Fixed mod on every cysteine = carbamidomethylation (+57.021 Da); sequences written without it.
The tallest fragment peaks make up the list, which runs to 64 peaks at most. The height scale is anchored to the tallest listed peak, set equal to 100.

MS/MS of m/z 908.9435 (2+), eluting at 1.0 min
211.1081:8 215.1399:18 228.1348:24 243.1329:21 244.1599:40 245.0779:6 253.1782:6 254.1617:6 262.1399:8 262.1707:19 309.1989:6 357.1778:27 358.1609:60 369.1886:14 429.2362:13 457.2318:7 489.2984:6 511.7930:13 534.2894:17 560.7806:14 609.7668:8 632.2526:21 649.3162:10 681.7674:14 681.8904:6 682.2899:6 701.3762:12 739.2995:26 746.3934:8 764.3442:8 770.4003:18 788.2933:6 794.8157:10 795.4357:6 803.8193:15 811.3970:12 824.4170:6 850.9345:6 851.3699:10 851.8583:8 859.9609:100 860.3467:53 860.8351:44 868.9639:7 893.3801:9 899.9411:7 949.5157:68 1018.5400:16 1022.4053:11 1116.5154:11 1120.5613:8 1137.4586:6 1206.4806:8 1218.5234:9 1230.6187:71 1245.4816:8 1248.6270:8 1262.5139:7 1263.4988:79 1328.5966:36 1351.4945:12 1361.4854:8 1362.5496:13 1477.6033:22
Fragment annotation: 211.1081 -> b_2-NH3, 228.1348 -> b_2, 309.1989 -> y_2, 357.1778 -> b_3, 489.2984 -> b_4, 649.3162 -> b_13-H3PO4++, 701.3762 -> b_6, 746.3934 -> y_14-H3PO4++, 770.4003 -> b_7-H3PO4, 795.4357 -> y_7, 859.9609 -> parent-H3PO4++, 899.9411 -> parent-H2O++, 949.5157 -> y_9, 1018.5400 -> y_10-H3PO4, 1116.5154 -> y_10, 1230.6187 -> y_12-H3PO4, 1328.5966 -> y_12
Shortlist:
  VQEK[Label:2H(4)]PDS[Phospho]PGGSTQIQR[Label:13C(6)] - 99%
Elemental formula: C65[13C]6H116[2H]4N23O30P
Theoretical neutral mass: 1815.8761 Da
Share of listed intensity explained: 37%
Cleavages seen: 7 of 15
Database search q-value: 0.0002
From protein: Unconventional myosin-IXb (MYO9B, Q13459)
Protein's organism: Homo sapiens
Precursor neutral mass: 1815.872 Da

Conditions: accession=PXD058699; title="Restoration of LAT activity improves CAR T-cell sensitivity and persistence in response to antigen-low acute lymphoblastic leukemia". The sample was sourced from Homo sapiens. Recorded for this sample: strain: Jurkat (CD22BBz CAR clone) co-incubated with NALM6; material: cells; time: 15 min co-incubation; extract: phosphopeptides (TiO2 and Fe-NTA enrichment); fraction: high pH fraction 6. Proteins were digested with trypsin. Instrument used: Q Exactive HF-X. Fragmentation used: HCD.